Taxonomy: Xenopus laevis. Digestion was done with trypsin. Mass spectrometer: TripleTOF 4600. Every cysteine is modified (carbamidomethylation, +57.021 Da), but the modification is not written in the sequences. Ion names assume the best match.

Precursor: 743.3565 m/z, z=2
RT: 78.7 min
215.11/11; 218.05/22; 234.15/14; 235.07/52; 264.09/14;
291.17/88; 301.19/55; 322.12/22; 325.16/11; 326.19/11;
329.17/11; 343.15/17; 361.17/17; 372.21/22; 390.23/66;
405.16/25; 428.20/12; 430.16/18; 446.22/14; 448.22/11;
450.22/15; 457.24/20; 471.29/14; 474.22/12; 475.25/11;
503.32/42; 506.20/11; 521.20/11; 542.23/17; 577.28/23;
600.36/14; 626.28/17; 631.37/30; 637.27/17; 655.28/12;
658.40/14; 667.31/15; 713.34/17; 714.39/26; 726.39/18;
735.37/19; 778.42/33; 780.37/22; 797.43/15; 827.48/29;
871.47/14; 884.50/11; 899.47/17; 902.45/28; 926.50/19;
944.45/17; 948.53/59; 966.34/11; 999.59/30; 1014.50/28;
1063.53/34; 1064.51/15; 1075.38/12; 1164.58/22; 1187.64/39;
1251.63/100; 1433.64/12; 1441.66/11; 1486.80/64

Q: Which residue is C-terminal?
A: The residue is lysine (K).

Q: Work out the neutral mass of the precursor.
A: 1484.698 Da, which is the difference m/z − 1.00728 multiplied by 2.

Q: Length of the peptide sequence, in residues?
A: A total of 14 residues.

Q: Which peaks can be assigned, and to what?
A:
234.15 y_2 +SK
291.17 y_3 +G
390.23 y_4 +V
503.32 y_5 +L
631.37 y_6 +Q
778.42 y_7 +M(+15.99)
948.53 y_9 +GL
1063.53 y_10 +D
1164.58 y_11 +T
1251.63 y_12 +S
235.07 b_2 +SM(+15.99)
966.34 b_9-NH3

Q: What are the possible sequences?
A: SM(+15.99)STDGLM(+15.99)QLVGSK
Match probability: 0.99